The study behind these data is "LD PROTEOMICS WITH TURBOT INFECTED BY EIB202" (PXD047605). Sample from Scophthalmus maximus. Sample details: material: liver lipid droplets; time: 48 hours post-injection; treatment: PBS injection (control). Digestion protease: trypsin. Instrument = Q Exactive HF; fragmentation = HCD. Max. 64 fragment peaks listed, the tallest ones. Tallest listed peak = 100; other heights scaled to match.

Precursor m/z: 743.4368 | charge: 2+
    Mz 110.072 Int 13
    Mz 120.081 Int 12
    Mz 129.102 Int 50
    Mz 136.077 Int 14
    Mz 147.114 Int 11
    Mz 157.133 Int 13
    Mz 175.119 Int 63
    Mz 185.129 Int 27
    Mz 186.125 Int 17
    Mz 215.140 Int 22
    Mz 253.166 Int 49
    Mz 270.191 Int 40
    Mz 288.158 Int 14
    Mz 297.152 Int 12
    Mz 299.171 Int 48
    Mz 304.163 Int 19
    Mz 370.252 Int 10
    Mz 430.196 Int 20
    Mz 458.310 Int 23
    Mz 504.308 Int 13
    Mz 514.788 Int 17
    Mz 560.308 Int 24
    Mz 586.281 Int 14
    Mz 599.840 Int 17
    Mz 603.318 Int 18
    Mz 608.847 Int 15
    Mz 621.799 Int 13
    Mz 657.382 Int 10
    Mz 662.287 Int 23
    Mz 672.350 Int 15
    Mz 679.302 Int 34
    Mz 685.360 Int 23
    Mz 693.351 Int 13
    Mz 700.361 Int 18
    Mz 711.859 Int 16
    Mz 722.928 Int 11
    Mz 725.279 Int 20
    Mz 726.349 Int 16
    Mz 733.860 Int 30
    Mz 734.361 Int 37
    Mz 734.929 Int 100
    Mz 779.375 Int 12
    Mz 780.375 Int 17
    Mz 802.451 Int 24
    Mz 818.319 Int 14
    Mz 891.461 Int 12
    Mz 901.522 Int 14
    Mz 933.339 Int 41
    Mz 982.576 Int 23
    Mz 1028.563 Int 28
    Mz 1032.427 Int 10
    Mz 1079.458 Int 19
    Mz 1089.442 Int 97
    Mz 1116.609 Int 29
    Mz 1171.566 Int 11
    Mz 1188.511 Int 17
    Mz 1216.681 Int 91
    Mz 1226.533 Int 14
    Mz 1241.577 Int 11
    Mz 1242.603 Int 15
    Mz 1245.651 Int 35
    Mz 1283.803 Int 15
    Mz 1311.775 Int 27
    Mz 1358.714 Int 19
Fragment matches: 110.072 imm(H); 175.119 y1; 253.166 b2-17; 270.191 b2; 299.171 internal GQI; 458.310 y4; 504.308 b4; 514.788 b9^2+; 560.308 y10^2+; 599.840 b11^2+; 608.847 y11^2+; 734.929 p-17^2+; 982.576 y9; 1028.563 b9; 1216.681 y11; 1311.775 b12
Assignment: LRPHPGQIEVALR
Confidence: confident
Not ruled out: nothing close
PTMs: none
Chemical formula: C66H112N22O17
Calculated monoisotopic mass: 1484.8576 Da
Mass error: +1.0 ppm
Explained intensity: 38%
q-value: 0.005
Order not shown by the fragments: L1-R2, P5-E9, V10-A11